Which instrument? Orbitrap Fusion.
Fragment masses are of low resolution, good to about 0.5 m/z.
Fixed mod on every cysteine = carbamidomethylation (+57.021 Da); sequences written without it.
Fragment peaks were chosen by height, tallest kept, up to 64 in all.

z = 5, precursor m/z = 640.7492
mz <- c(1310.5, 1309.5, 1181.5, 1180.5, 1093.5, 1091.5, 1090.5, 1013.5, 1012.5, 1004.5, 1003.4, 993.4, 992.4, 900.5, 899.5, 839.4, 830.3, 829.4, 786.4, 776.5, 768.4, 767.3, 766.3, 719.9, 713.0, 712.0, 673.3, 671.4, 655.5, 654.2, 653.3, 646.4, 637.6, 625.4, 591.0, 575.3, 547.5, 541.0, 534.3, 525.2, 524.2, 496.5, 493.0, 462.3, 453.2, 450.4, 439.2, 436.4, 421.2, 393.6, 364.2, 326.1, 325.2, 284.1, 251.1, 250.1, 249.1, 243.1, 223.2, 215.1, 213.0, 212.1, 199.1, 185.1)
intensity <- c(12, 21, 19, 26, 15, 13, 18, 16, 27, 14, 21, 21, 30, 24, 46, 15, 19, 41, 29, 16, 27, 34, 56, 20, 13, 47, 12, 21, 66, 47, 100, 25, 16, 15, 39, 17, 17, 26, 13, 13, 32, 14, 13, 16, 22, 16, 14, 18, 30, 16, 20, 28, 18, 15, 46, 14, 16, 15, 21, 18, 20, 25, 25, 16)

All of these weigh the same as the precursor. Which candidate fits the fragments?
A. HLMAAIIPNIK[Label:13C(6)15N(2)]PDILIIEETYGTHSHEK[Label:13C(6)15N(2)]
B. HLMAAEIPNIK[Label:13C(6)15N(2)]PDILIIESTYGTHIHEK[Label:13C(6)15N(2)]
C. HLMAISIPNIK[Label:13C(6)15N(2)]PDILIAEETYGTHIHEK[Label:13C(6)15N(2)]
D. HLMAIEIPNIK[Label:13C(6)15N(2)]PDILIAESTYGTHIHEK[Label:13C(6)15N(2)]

Best fit: B
b and y ions with a match: 15 for A, 23 for B, 18 for C and 16 for D.

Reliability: 99%
Peaks accounted for: b6 (653.3); y11^2 (655.5); b7 (766.3); b6 13C (654.2); y12^2 (712.0); b2 (251.1); y7 (829.4); y10^2 (591.0); b7 13C (767.3); b5 (524.2); y3 (421.2); y8 (992.4); y10 (1180.5); b4 (453.2); y11 (1309.5); y8 13C (993.4); a2 (223.2); y5 (671.4); b3-H2O (364.2); b13^2 (719.9); y10 13C (1181.5); y7 13C (830.3); b10 (1090.5); y9^2 (547.5); b14^2 (776.5); y2 (284.1); y9 (1093.5); b5 13C (525.2); b10 13C (1091.5); y4 (534.3); y11 13C (1310.5)